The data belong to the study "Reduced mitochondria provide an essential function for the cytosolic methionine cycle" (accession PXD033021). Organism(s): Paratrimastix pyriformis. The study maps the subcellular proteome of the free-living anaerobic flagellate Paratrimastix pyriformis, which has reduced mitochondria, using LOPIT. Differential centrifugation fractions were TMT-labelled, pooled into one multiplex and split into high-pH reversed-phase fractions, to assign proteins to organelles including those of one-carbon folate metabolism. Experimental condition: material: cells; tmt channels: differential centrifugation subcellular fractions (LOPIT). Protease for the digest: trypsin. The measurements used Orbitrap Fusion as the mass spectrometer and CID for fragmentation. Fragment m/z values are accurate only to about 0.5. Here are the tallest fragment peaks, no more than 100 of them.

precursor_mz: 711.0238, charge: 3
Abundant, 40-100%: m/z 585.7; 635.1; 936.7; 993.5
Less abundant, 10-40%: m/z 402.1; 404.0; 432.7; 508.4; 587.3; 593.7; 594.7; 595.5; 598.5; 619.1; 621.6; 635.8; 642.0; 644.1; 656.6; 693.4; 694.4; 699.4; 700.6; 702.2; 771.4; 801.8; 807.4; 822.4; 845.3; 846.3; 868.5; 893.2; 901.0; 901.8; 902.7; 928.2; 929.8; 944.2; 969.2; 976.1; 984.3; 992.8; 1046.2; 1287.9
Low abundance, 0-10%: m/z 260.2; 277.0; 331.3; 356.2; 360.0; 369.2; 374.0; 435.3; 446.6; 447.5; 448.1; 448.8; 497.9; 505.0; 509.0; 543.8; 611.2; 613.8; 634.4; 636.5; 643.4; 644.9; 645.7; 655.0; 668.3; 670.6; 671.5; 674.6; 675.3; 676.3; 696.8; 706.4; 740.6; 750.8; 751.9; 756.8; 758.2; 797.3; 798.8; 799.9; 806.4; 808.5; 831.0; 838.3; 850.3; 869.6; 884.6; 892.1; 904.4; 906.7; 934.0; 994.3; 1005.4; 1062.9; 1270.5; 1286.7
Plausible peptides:
1. [+229.1629]-GFAYAEFATVEDAQAALQ (prob. 90%)
Precursor error: +1.1 ppm | Intensity explained: 32% | Cleavages seen: 9 of 17 | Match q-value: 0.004 | Observed mass: 2130.050 Da | Termini: one end was not made by the enzyme
Assigned peaks:
260.2 y(2)
331.3 y(3)
402.1 y(4)
594.7 b(9)(2+)
635.1 b(10)-18(2+)
644.1 b(10)(2+)
668.3 b(4)
699.4 b(11)-18(2+) or y(7)-17
801.8 b(13)(2+)
845.3 y(8)
850.3 b(6)-18
868.5 b(6)
869.6 b(6) iso1
901.0 b(15)(2+)
936.7 b(16)(2+)
993.5 b(17)(2+)
1286.7 b(10)